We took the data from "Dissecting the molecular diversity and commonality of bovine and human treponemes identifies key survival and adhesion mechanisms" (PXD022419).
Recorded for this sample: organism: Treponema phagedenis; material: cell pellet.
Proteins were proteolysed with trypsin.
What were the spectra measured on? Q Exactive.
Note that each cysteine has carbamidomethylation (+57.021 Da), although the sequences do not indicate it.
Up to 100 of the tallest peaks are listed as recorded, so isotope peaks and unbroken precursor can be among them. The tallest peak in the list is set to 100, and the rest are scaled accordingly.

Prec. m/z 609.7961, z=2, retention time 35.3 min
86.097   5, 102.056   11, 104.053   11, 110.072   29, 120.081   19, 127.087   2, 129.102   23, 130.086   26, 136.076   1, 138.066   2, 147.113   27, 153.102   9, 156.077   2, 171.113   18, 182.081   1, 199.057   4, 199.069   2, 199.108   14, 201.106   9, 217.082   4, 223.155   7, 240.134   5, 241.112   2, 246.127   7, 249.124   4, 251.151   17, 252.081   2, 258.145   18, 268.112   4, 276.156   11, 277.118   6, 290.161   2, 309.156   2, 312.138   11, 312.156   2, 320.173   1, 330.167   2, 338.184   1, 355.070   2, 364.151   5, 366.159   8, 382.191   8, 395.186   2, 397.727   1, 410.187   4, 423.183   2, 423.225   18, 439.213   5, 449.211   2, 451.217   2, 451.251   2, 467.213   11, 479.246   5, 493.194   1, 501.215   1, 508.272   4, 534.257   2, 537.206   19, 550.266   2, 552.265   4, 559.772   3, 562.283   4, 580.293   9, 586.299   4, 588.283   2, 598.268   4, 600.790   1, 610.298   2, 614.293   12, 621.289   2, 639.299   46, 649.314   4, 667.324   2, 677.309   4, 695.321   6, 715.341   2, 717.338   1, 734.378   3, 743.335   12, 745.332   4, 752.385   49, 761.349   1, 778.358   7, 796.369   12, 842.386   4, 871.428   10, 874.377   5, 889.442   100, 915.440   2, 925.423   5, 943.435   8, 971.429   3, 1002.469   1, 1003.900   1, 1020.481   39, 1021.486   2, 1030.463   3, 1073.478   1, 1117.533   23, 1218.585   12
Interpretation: TPMHLSEFEK
ID confidence: almost certain
Calculated monoisotopic mass: 1217.5751 Da | Backbone bonds with an ion: 9 of 9 | From protein: Pyruvate, phosphate dikinase (ppdK, A0A0B7GVS2) | Location: 302-311 | Precursor neutral mass: 1217.578 Da
Fragment ions:
147.11,y1
276.16,y2
423.23,y3
552.27,y4
639.30,y5
752.39,y6
889.44,y7
1020.48,y8
1117.53,y9
199.11,b2
580.29,b5
667.32,b6
796.37,b7
943.44,b8
129.10,y1-H2O
130.09,y1-NH3
258.15,y2-H2O
534.26,y4-H2O
621.29,y5-H2O
734.38,y6-H2O
871.43,y7-H2O
1002.47,y8-H2O
550.27,y9-H2O²⁺
312.14,b3-H2O
562.28,b5-H2O
649.31,b6-H2O
778.36,b7-H2O
925.42,b8-H2O
171.11,a2
915.44,a8
600.79,parent-H2O²⁺
1218.59,parent
217.08,internal SE
223.16,internal HL-CO
249.12,internal EF-CO
251.15,internal HL
277.12,internal EF
312.16,internal LSE-H2O
320.17,internal HLS-H2O
330.17,internal LSE
338.18,internal HLS
364.15,internal SEF
366.16,internal PMH
382.19,internal MHL
479.25,internal PMHL
493.19,internal SEFE
695.32,internal PMHLSE
86.10,L/I immonium
102.06,E immonium
104.05,M immonium
110.07,H immonium
120.08,F immonium
1021.49,y8 M+1